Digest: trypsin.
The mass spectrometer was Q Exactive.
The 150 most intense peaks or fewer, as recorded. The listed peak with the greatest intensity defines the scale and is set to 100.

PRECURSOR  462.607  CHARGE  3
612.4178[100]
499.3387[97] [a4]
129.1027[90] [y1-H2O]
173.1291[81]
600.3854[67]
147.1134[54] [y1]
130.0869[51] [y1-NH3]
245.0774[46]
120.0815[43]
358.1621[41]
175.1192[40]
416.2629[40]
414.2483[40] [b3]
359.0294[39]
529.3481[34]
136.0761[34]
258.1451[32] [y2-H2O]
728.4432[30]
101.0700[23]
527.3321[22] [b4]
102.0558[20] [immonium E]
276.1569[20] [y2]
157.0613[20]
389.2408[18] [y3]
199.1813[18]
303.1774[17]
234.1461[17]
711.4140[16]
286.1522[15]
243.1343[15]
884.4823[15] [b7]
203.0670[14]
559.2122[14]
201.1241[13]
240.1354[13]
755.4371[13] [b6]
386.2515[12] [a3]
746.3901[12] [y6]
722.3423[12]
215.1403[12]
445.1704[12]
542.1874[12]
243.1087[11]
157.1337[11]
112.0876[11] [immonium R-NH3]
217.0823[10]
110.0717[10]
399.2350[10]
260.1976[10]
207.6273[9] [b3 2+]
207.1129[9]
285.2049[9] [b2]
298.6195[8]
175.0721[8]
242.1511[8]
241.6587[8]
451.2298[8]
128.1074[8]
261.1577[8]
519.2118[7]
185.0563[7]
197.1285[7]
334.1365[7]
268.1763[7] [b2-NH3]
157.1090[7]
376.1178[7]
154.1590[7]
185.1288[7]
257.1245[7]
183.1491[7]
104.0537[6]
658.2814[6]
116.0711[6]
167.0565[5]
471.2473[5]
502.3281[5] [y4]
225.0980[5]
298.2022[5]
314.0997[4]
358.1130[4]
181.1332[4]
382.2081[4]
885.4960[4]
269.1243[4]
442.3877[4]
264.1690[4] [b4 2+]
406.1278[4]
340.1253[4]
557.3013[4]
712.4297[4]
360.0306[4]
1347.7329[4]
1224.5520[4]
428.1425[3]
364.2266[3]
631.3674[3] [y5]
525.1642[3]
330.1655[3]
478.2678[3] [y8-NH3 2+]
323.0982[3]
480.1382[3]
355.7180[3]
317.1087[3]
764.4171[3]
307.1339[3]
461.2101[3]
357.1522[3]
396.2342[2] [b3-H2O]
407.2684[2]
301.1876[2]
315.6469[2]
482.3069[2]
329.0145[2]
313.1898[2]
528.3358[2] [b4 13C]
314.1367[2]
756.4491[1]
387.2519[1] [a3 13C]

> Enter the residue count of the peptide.
11 residues.

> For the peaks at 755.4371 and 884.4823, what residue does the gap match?
With a residue mass of 129.0426, glutamate (E) matches the gap of 129.0452.

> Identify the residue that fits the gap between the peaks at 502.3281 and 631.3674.
The gap comes to 129.0393. The residue that fits is glutamate (E), residue mass 129.0426.

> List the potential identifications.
{"RKEILDELIEK": "99%"}
Apparently also in the isolation window: SDNQNVQALLQR (3+, m/z 462.58): y1 175.1192, b2 203.0670, y2 303.1774, b3 317.1087, y3 416.2629, b4 445.1704, y4 529.3481, b5 559.2122, y5 600.3854, b6 658.2814, y6 728.4432